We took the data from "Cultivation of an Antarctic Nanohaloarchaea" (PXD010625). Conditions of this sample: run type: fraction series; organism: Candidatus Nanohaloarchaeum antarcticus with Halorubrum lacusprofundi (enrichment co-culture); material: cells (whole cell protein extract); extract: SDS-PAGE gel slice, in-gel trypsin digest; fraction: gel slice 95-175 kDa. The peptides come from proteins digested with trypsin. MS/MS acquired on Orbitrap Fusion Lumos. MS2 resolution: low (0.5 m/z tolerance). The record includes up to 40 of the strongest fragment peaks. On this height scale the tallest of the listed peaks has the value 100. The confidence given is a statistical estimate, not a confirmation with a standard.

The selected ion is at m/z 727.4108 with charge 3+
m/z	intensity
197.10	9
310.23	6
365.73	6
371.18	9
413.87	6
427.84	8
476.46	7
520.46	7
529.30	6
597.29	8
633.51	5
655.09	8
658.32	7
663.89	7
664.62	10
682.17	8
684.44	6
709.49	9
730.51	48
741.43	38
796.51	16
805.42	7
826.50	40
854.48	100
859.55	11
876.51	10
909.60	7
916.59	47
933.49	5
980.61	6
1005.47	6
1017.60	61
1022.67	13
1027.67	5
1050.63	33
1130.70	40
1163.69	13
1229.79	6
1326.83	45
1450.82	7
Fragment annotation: b7 at 854.48; y9 at 1017.60; y6 at 730.51; y8 at 916.59; y12 at 1326.83; y10 at 1130.70; a7 at 826.50; b6 at 741.43; b9 at 1050.63; b10 at 1163.69; y7 at 859.55; b6++ at 371.18; b7++ at 427.84; y12-H2O++ at 655.09; y12++ at 663.89; b13 at 1450.82; y4 at 520.46; b8++ at 476.46; y6++ at 365.73; b5 at 684.44; b2-NH3 at 310.23; y18++ at 1005.47; y11 at 1229.79; y5 at 633.51; b8-H2O at 933.49
ID: [Carbamidomethyl]-IRDNQGIPVITGEPIVVFR [0.70]; or IRD[Carbamidomethyl]NQGIPVITGEPIVVFR [0.15]; or another sequence or form [0.15]